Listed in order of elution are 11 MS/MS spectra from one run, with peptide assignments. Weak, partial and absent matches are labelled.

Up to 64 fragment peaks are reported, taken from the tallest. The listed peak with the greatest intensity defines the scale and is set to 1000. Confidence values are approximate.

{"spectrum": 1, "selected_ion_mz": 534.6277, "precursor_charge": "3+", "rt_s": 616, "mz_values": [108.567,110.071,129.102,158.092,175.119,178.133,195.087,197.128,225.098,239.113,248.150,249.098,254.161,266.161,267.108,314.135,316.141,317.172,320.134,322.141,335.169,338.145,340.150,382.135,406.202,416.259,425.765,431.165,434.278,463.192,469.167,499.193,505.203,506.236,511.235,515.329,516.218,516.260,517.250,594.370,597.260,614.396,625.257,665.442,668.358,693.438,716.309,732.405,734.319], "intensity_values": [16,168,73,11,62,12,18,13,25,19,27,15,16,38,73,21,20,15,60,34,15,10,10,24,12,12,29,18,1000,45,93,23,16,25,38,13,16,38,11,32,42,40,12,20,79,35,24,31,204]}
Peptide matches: {"HKSHEDPRVVAAVR selected as M+1": "99%"}
Intensity explained: 75%
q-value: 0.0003
Order not shown by the fragments: S3-D6, P7-R8, A11-V13
Labelled peaks: {"175.119": "y1", "416.259": "y4", "515.329": "y5", "614.396": "y6", "434.278": "y8^2", "668.358": "y12^2", "732.405": "y13^2", "266.161": "b2", "734.319": "b6", "158.092": "y1-NH3", "425.765": "y8-NH3^2", "248.150": "b2-H2O", "716.309": "b6-H2O", "225.098": "internal SH", "239.113": "internal HE-CO", "249.098": "internal HE-H2O", "254.161": "internal PR", "267.108": "internal HE", "382.135": "internal HED", "469.167": "internal SHED", "594.370": "internal PRVVAA", "110.071": "imm H"}

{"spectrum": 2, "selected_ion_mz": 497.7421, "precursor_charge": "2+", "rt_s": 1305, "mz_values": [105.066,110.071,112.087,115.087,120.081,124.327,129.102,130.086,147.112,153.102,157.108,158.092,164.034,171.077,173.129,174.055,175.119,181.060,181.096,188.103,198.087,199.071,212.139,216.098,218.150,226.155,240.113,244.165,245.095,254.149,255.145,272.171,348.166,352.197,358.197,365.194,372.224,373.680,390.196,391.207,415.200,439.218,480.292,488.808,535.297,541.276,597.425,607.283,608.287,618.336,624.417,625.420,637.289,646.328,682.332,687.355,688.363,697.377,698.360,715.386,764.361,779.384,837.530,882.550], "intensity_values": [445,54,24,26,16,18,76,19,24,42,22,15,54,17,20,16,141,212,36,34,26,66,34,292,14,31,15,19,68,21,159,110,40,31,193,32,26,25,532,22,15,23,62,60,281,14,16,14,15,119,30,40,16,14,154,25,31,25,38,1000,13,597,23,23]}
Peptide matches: {"SQPM[+15.9949]GLW[+3.9949]R": "90%"}
Intensity explained: 63%
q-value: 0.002
Taxon: Homo sapiens
Order not shown by the fragments: S1-Q2, G5-L6
Labelled peaks: {"175.119": "y1", "365.194": "y2", "535.297": "y4", "682.332": "y5", "779.384": "y6", "390.196": "y6^2", "216.098": "b2", "157.108": "y1-H2O", "158.092": "y1-NH3", "348.166": "y2-NH3", "618.336": "y5-CH4SO", "715.386": "y6-CH4SO", "358.197": "y6-CH4SO^2", "198.087": "b2-H2O", "199.071": "b2-NH3", "188.103": "a2", "415.200": "internal PM[+15.9949]GL", "112.087": "imm R-NH3"}

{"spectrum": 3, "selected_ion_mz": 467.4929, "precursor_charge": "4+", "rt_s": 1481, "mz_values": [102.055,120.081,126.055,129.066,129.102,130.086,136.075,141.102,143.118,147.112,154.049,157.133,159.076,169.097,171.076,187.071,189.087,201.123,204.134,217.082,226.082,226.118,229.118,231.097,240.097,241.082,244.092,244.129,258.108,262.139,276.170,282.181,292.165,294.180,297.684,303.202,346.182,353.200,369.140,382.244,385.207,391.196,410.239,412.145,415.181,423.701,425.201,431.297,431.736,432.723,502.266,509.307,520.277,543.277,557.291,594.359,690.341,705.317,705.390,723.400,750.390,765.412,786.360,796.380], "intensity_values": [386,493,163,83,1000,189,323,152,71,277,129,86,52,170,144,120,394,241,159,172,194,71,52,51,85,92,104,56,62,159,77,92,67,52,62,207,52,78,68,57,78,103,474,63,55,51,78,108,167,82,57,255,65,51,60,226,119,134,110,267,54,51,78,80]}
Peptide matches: {"SEEQLKEEGIEYKVGK selected as M+1": "90%"}
Intensity explained: 43%
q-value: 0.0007
Taxon: Homo sapiens
Order not shown by the fragments: S1-E2, E3-I10
Labelled peaks: {"147.112": "y1", "204.134": "y2", "303.202": "y3", "431.297": "y4", "594.359": "y5", "297.684": "y5^2", "723.400": "y6", "217.082": "b2", "129.102": "y1-H2O", "130.086": "y1-NH3", "705.390": "y6-H2O", "353.200": "y6-H2O^2", "189.087": "a2", "520.277": "internal EYKV", "102.055": "imm E", "136.075": "imm Y"}

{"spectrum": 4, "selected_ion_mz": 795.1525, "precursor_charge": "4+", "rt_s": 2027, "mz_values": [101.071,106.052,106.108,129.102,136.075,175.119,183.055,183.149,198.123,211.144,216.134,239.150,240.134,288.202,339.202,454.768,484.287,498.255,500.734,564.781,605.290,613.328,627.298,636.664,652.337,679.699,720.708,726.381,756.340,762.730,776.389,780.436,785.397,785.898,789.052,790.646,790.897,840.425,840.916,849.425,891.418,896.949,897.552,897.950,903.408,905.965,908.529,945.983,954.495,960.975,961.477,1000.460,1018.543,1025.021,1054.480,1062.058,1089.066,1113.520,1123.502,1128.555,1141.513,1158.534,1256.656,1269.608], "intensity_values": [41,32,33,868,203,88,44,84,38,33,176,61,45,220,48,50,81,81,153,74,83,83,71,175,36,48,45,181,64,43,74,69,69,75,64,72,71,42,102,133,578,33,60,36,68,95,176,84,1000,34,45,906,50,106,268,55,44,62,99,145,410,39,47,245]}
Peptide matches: {"VRIDEYDYSKPIQGQQKKPFEEHWR selected as M+1": "99%"}
Intensity explained: 78%
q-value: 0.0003
Taxon: Homo sapiens
Order not shown by the fragments: V1-D4, G14-Q15, H23-W24
Labelled peaks: {"175.119": "y1", "498.255": "y3", "627.298": "y4", "756.340": "y5", "903.408": "y6", "1000.460": "y7", "500.734": "y7^2", "1128.555": "y8", "564.781": "y8^2", "1256.656": "y9", "785.397": "y12^2", "849.425": "y13^2", "905.965": "y14^2", "954.495": "y15^2", "636.664": "y15^3", "1018.543": "y16^2", "1062.058": "y17^2", "762.730": "y18^3", "484.287": "b4", "613.328": "b5", "776.389": "b6", "891.418": "b7", "1054.480": "b8", "1141.513": "b9", "1269.608": "b10", "896.949": "b15^2", "960.975": "b16^2", "1025.021": "b17^2", "1089.066": "b18^2", "726.381": "b18^3", "840.425": "y13-H2O^2", "840.916": "y13-NH3^2", "945.983": "y15-NH3^2", "239.150": "b2-NH3", "1123.502": "b9-H2O", "1113.520": "a9", "790.646": "p-NH3^4", "183.149": "internal PI-CO", "198.123": "internal SK-H2O", "211.144": "internal PI", "216.134": "internal SK", "339.202": "internal PIQ", "652.337": "internal PIQGQQ", "101.071": "imm Q", "136.075": "imm Y", "785.898": "y12^2+i", "790.897": "p-NH3^4+i", "961.477": "b16^2+i"}

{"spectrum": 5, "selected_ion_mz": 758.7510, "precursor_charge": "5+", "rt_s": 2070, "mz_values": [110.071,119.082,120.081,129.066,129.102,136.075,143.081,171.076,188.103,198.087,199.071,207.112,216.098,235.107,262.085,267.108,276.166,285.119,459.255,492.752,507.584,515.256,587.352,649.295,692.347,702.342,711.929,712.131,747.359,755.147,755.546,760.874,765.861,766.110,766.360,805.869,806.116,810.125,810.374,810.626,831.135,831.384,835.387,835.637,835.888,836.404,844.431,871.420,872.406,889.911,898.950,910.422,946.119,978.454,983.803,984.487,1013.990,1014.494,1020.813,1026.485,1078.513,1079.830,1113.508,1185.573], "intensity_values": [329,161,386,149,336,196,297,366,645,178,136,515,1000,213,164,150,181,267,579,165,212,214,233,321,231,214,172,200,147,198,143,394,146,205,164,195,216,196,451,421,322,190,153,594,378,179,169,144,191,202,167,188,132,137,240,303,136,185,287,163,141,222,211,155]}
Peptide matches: {"NTSFTC[+57.0215]QNEQAHTLETEYIHDETGGSHIKPQSK selected as M+2": "85%", "anything else": "15%"}
Intensity explained: 43%
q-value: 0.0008
Taxon: Homo sapiens
Order not shown by the fragments: N1-T2, S3-F4, N8-A11, T13-L14, T16-E17, Y18-I19, D21-I28, P30-K33
Labelled peaks: {"459.255": "y4", "587.352": "y5", "692.347": "y13^2", "760.874": "y14^2", "507.584": "y14^3", "898.950": "y16^2", "1013.990": "y18^2", "1078.513": "y19^2", "1185.573": "y21^2", "836.404": "y22^3", "983.803": "y26^3", "1026.485": "y27^3", "1079.830": "y28^3", "1113.508": "y29^3", "216.098": "b2", "129.102": "y1-H2O", "198.087": "b2-H2O", "199.071": "b2-NH3", "285.119": "b3-H2O", "188.103": "a2", "110.071": "imm H", "120.081": "imm F", "136.075": "imm Y", "1014.494": "y18^2+i"}

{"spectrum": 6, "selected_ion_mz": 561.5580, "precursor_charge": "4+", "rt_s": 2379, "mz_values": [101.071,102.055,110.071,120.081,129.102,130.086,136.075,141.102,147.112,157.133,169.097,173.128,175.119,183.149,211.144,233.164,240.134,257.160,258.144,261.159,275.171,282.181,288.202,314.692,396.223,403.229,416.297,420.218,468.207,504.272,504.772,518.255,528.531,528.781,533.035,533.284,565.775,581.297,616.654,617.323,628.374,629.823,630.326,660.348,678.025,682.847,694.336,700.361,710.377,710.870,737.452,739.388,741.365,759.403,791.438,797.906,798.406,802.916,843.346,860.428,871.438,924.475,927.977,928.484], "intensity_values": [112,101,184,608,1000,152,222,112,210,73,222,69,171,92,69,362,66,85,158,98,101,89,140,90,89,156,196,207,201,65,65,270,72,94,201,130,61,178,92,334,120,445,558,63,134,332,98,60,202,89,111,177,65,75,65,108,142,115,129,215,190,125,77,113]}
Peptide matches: {"LPALKDSPTQEREELFIQK selected as M+1": "99%"}
Intensity explained: 45%
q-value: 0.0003
Taxon: Homo sapiens
Order not shown by the fragments: Q10-E14, L15-F16
Labelled peaks: {"147.112": "y1", "275.171": "y2", "660.348": "y10^2", "710.870": "y11^2", "759.403": "y12^2", "802.916": "y13^2", "860.428": "y14^2", "924.475": "y15^2", "616.654": "y15^3", "678.025": "y17^3", "710.377": "y18^3", "533.035": "y18^4", "211.144": "b2", "282.181": "b3", "797.906": "b14^2", "927.977": "b16^2", "129.102": "y1-H2O", "130.086": "y1-NH3", "257.160": "y2-H2O", "258.144": "y2-NH3", "403.229": "b8-NH3^2", "183.149": "a2", "101.071": "imm Q", "102.055": "imm E", "120.081": "imm F", "533.284": "y18^4+i", "798.406": "b14^2+i", "928.484": "b16^2+i"}

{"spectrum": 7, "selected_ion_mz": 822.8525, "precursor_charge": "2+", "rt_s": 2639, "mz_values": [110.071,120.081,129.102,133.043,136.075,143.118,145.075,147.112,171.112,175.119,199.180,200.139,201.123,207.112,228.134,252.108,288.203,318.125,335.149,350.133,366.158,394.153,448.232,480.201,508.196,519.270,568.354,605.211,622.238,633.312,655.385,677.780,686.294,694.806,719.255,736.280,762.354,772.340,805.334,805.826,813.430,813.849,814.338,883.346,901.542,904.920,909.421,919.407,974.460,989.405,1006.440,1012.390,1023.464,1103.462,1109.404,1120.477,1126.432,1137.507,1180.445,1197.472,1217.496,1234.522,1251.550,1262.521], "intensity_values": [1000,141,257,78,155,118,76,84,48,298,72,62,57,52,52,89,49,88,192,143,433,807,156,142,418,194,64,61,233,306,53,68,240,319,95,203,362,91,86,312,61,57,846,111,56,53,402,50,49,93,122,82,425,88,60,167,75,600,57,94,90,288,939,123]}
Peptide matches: {"C[+39.9949]LHNNNFENALC[+57.0215]R": "75%", "anything else": "25%"}
Labelled peaks: {"175.119": "y1", "335.149": "y2", "448.232": "y3", "519.270": "y4", "633.312": "y5", "762.354": "y6", "909.421": "y7", "1023.464": "y8", "1137.507": "y9", "1251.550": "y10", "694.806": "y11^2", "394.153": "b3", "508.196": "b4", "622.238": "b5", "736.280": "b6", "883.346": "b7", "1012.390": "b8", "1126.432": "b9", "1197.472": "b10", "318.125": "y2-NH3", "1006.440": "y8-NH3", "1120.477": "y9-NH3", "1234.522": "y10-NH3", "686.294": "y11-NH3^2", "605.211": "b5-NH3", "719.255": "b6-NH3", "1109.404": "b9-NH3", "1180.445": "b10-NH3", "366.158": "a3", "480.201": "a4", "813.849": "p-H2O^2", "814.338": "p-NH3^2", "252.108": "internal HN", "110.071": "imm H", "120.081": "imm F", "133.043": "imm C(cam)"}

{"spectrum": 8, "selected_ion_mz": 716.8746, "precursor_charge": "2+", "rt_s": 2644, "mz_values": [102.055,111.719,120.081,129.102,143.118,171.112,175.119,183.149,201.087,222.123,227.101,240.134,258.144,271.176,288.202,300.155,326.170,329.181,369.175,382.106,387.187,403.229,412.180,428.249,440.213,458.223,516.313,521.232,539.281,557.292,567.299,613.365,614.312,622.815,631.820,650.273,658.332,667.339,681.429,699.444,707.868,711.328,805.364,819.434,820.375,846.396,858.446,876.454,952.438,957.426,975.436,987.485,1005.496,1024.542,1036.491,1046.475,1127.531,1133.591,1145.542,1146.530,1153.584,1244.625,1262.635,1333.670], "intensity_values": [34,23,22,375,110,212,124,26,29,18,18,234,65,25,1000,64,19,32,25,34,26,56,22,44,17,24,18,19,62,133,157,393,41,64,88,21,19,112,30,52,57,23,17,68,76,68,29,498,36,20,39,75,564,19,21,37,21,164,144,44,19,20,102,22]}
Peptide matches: {"VQ[+0.9840]SQLSMAEAVLR": "80%", "VQSQ[+0.9840]LSMAEAVLR": "15%"}
Taxon: Homo sapiens
Labelled peaks under the best match: {"175.119": "y1", "288.202": "y2", "876.454": "y8", "1333.670": "y12", "667.339": "y12^2", "557.292": "b5", "846.396": "b8", "975.436": "b9", "1046.475": "b10", "1145.542": "b11", "271.176": "y2-NH3", "858.446": "y8-H2O", "658.332": "y12-H2O^2", "539.281": "b5-H2O", "957.426": "b9-H2O", "1127.531": "b11-H2O", "707.868": "p-H2O^2", "300.155": "internal EAV", "329.181": "internal SQL", "458.223": "internal Q[+0.9840]SQL", "102.055": "imm E"}

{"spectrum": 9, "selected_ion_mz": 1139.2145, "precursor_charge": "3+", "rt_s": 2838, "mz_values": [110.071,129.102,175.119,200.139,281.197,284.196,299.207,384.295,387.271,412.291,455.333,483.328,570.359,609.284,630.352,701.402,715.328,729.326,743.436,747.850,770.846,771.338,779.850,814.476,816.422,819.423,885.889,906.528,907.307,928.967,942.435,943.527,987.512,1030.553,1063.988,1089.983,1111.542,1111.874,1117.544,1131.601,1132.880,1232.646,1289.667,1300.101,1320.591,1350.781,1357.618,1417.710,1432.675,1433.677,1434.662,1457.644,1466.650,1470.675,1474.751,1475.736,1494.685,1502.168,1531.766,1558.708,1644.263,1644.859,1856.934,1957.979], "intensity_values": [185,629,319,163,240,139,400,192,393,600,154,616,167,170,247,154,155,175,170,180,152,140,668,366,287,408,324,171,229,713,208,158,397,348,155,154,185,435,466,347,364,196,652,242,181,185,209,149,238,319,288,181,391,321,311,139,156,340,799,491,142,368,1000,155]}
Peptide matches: {"KAVLASMDNENM[+15.9949]HTPDIGGQGTTSEAIQDVIR selected as M+1": "98%"}
Intensity explained: 76%
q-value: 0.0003
Taxon: Homo sapiens
Order not shown by the fragments: K1-A2, N9-M12, P15-D16, Q28-D29, V30-I31
Labelled peaks: {"175.119": "y1", "387.271": "y3", "630.352": "y5", "743.436": "y6", "814.476": "y7", "943.527": "y8", "1030.553": "y9", "1131.601": "y10", "1232.646": "y11", "1289.667": "y12", "1417.710": "y13", "1474.751": "y14", "1531.766": "y15", "1644.859": "y16", "1856.934": "y18", "928.967": "y18^2", "1957.979": "y19", "1300.101": "y24^2", "1357.618": "y25^2", "1466.650": "y27^2", "1502.168": "y28^2", "200.139": "b2", "299.207": "b3", "412.291": "b4", "483.328": "b5", "570.359": "b6", "701.402": "b7", "816.422": "b8", "1320.591": "b12", "1457.644": "b13", "729.326": "b13^2", "1558.708": "b14", "779.850": "b14^2", "885.889": "b16^2", "942.435": "b17^2", "1434.662": "y27-CH4SO^2", "281.197": "b3-H2O", "770.846": "b14-H2O^2", "771.338": "b14-NH3^2", "384.295": "a4", "455.333": "a5", "1117.544": "p-CH4SO^3", "1132.880": "p-H2O^3", "284.196": "internal AVL", "110.071": "imm H"}

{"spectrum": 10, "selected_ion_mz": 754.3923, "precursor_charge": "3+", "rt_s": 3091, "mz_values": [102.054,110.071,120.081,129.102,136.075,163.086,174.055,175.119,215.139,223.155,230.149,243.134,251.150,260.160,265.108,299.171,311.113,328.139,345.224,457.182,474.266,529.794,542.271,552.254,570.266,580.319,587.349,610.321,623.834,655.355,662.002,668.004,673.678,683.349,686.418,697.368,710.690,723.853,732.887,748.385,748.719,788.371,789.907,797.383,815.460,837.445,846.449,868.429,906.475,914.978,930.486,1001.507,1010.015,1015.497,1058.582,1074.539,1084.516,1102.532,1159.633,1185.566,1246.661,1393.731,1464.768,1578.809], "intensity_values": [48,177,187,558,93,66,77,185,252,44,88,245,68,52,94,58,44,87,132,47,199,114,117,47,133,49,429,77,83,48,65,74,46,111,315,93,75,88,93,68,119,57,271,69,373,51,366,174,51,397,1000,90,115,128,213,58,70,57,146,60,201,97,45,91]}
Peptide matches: {"IEW[+3.9949]HLNAFSTKDEVIEAVR": "90%"}
Intensity explained: 86%
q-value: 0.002
Taxon: Homo sapiens
Order not shown by the fragments: A17-V18
Labelled peaks: {"175.119": "y1", "345.224": "y3", "474.266": "y4", "587.349": "y5", "686.418": "y6", "815.460": "y7", "930.486": "y8", "1058.582": "y9", "529.794": "y9^2", "1159.633": "y10", "580.319": "y10^2", "1246.661": "y11", "623.834": "y11^2", "1393.731": "y12", "697.368": "y12^2", "1464.768": "y13", "732.887": "y13^2", "1578.809": "y14", "789.907": "y14^2", "846.449": "y15^2", "914.978": "y16^2", "610.321": "y16^3", "1010.015": "y17^2", "673.678": "y17^3", "1074.539": "y18^2", "243.134": "b2", "570.266": "b4", "683.349": "b5", "868.429": "b7", "1015.497": "b8", "1102.532": "b9", "723.853": "b12^2", "788.371": "b13^2", "837.445": "y15-H2O^2", "1001.507": "y17-NH3^2", "552.254": "b4-H2O", "1084.516": "b9-H2O", "1185.566": "b10-H2O", "215.139": "a2", "542.271": "a4", "655.355": "a5", "748.385": "p-H2O^3", "748.719": "p-NH3^3", "223.155": "internal HL-CO", "230.149": "internal TK", "251.150": "internal HL", "299.171": "internal LNA", "328.139": "internal W[+3.9949]H", "457.182": "internal EW[+3.9949]H", "102.054": "imm E", "110.071": "imm H", "120.081": "imm F"}

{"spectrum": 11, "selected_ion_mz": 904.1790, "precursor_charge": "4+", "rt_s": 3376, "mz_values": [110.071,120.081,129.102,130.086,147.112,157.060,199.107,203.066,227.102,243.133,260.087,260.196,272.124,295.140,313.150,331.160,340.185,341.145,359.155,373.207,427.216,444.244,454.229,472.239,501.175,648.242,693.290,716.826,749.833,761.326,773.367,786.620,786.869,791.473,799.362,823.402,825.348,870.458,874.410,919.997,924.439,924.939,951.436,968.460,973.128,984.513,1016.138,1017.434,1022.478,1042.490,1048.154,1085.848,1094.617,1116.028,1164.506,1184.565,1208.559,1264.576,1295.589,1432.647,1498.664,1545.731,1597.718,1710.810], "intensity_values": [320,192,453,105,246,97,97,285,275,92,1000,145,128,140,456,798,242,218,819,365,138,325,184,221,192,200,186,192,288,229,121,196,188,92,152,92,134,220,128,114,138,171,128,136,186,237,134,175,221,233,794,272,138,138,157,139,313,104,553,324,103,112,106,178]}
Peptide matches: {"SN[+0.9840]GVLPELFQC[+57.0215]HGTADELVLHSWAEETNSMLK": "85%", "anything else": "15%"}
Intensity explained: 63%
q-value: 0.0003
Taxon: Homo sapiens
Order not shown by the fragments: S1-N2, P6-Q10, G13-V19, E25-M30
Labelled peaks: {"147.112": "y1", "260.196": "y2", "951.436": "y8", "1022.478": "y9", "1208.559": "y10", "1295.589": "y11", "1432.647": "y12", "716.826": "y12^2", "1545.731": "y13", "773.367": "y13^2", "1116.028": "y20^2", "1184.565": "y21^2", "1264.576": "y22^2", "1048.154": "y27^3", "1085.848": "y28^3", "203.066": "b2", "260.087": "b3", "359.155": "b4", "472.239": "b5", "129.102": "y1-H2O", "130.086": "y1-NH3", "341.145": "b4-H2O", "454.229": "b5-H2O", "331.160": "a4", "444.244": "a5", "199.107": "internal PE-CO", "227.102": "internal PE", "243.133": "internal EL", "272.124": "internal N[+0.9840]GV", "340.185": "internal LPE", "110.071": "imm H", "120.081": "imm F"}

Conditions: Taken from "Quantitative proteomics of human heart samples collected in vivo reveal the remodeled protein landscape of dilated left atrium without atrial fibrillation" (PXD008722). Species sampled: Homo sapiens. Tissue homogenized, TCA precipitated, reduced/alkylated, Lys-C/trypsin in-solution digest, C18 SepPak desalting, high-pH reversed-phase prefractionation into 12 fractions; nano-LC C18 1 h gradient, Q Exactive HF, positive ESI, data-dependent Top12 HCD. Recorded for this sample: material: right atrium biopsy; clinical group: mitral valve regurgitation; fraction: 12. The protease here was trypsin. Fragmentation | HCD.